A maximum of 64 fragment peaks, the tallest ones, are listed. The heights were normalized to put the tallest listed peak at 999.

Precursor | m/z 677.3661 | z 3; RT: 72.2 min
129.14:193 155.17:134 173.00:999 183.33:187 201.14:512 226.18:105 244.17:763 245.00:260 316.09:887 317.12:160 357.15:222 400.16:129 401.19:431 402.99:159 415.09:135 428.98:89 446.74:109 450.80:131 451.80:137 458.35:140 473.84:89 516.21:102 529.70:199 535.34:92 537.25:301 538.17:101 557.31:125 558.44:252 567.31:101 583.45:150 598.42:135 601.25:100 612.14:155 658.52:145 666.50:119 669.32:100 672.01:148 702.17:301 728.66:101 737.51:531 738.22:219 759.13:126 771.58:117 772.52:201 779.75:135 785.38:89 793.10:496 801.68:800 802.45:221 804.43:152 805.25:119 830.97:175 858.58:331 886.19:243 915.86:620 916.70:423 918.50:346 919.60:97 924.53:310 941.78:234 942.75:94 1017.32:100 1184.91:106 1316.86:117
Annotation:
244.17	y2 +PK
458.35	y4 +TL
771.58	y7 +LTV
535.34	y10++ +KGI
702.17	y13++ +SMD
801.68	y15++ +QA
915.86	y17++ +DI
201.14	b2 +AE
316.09	b3 +D
129.14	y1-H2O
226.18	y2-H2O
173.00	a2
401.19	a4
557.31	y5 or b5
658.52	y12++ or y6
737.51	b14++ or y14++
Proposed sequence: AEDIQASMDKGILTVTLPK
Reliability: very high
Modified residues: none; Precursor error: -0.0 ppm; Bonds covered: 8 of 18; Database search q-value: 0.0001; Source protein: Hsp20/alpha crystallin family protein (KEC54_19230, A0A1P8QR97); Location: 124-142; Taxon: Methylorubrum extorquens; Neutral mass: 2029.076 Da

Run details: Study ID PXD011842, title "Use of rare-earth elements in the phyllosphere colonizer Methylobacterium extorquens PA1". The sample under study is from Methylorubrum extorquens PA1. Recorded for this sample: strain: PA1; material: bacterial cells. Enzymatic digestion was performed using trypsin. Note that the data were acquired on Orbitrap Fusion with HCD fragmentation. Fragments were measured at unit resolution, so match them within 0.5 m/z.